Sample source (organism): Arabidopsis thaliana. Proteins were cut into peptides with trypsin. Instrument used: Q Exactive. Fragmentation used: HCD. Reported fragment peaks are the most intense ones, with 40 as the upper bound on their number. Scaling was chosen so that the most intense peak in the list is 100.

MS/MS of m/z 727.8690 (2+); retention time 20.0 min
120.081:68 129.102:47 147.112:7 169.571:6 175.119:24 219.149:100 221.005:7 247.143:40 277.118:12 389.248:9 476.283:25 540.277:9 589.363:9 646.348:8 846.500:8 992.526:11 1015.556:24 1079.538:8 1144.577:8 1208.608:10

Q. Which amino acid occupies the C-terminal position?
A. Lysine (K)

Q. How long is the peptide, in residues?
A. 12 residues.

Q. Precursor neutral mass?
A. Neutral mass = 2 × (m/z − 1.00728) = 1453.723 Da.

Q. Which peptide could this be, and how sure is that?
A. VFESM[+15.9949]QQLSNKK
Match probability: 99%
Alternatives: nothing close

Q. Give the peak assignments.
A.
m/z 147.112: y1
m/z 389.248: y3
m/z 476.283: y4
m/z 589.363: y5
m/z 992.526: y8
m/z 1079.538: y9
m/z 540.277: y9^2+
m/z 1208.608: y10
m/z 247.143: b2
m/z 129.102: y1-H2O
m/z 1015.556: y9-CH4SO
m/z 219.149: a2
m/z 277.118: internal FE
m/z 120.081: imm F

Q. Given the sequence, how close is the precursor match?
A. theoretical_mz=727.8690; error=0.0 ppm.

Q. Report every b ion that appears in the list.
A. b2.